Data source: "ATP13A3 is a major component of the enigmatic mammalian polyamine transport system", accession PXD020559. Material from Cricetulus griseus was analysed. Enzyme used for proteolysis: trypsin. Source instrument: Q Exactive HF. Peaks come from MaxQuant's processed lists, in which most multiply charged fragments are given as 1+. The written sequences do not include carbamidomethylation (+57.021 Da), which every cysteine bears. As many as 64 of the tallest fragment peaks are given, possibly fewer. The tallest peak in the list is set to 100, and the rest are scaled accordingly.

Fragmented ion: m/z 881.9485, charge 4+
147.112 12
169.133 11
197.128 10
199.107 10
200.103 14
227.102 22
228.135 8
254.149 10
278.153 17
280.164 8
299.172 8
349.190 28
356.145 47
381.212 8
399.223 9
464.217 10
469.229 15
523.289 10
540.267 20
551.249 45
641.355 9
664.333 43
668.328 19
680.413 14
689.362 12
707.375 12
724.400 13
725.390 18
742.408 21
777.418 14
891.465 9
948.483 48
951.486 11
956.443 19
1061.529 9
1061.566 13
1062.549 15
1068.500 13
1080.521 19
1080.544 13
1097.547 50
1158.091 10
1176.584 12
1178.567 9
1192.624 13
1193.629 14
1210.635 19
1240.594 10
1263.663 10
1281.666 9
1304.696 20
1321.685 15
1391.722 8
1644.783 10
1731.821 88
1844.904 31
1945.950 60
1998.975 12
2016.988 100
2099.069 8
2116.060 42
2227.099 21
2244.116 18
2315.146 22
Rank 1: [-17.0265]-QSKPVTTPEEIAQVATISANGDKDIGNIISDAMK
Assignment confidence: secure
Precursor error: -1.9 ppm
Intensity explained: 72%
Cleavages seen: 16 of 33
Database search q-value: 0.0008
Precursor neutral mass: 3523.765 Da
Residues whose order the peaks leave open: Q1-V5, P8-E9, I11-D22
Annotated peaks:
147.112 12 y1
169.133 11 int. PV-CO
197.128 10 int. PV
199.107 10 int. TP
200.103 14 int. AQ
227.102 22 int. PE
228.135 8 int. QV
254.149 10 ?
278.153 17 y2
280.164 8 ?
299.172 8 a3
349.190 28 y3
356.145 47 int. PEE
381.212 8 ?
399.223 9 int. PVTT
464.217 10 y4
469.229 15 int. PEEI
523.289 10 b5
540.267 20 int. PEEIA
551.249 45 y5
641.355 9 ?
664.333 43 y6
668.328 19 int. PEEIAQ
680.413 14 ?
689.362 12 ?
707.375 12 b7-H2O
724.400 13 ?
725.390 18 b7
742.408 21 ?
777.418 14 y7
891.465 9 y8
948.483 48 y9
951.486 11 b9
956.443 19 ?
1061.529 9 ?
1061.566 13 y10
1062.549 15 ?
1068.500 13 ?
1080.521 19 b10
1080.544 13 ?
1097.547 50 ?
1158.091 10 y23-NH3 2+
1176.584 12 y11
1178.567 9 ?
1192.624 13 ?
1193.629 14 ?
1210.635 19 ?
1240.594 10 ?
1263.663 10 ?
1281.666 9 ?
1304.696 20 y12
1321.685 15 ?
1391.722 8 ?
1644.783 10 y16-NH3
1731.821 88 y17-NH3
1844.904 31 y18-NH3
1945.950 60 y19-NH3
1998.975 12 ?
2016.988 100 y20-NH3
2099.069 8 ?
2116.060 42 y21-NH3
2227.099 21 ?
2244.116 18 y22-NH3
2315.146 22 y23-NH3